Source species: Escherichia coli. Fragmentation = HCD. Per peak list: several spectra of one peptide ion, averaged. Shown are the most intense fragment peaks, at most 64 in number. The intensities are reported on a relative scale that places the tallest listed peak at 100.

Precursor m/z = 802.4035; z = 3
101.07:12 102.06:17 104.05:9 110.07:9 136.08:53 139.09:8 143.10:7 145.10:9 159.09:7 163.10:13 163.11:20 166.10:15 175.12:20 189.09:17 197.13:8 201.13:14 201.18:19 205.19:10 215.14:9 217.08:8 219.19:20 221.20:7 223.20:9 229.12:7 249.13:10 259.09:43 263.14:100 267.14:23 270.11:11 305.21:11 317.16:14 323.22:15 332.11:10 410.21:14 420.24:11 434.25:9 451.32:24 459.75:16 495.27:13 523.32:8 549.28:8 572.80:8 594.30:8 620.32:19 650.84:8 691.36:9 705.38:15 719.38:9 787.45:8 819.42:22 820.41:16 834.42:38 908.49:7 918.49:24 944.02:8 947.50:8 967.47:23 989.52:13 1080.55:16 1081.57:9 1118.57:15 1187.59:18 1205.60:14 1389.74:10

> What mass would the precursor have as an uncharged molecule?
(m/z − 1.00728) × 3 = 2404.189 Da.

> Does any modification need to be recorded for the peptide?
Yes, this peptide has an iTRAQ 8-plex tag on the N-terminus.

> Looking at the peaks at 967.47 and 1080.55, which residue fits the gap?
The gap amounts to 113.08; the matching residue is leucine or isoleucine (L/I) at residue mass 113.08.

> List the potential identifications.
(itraq8)-DEAVDINTYIFDMLQASR, probability 0.99

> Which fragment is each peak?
{"imm. Q": 101.07, "imm. E": 102.06, "imm. M": 104.05, "imm. Y": 136.08, "y1": 175.12, "intact tag": 305.21, "b1": 420.24, "b2": 549.28, "b3": 620.32, "y6": 705.38, "b4": 719.38, "b5": 834.42, "b6": 947.50, "y8": 967.47, "y9": 1080.55, "y9 iso1": 1081.57}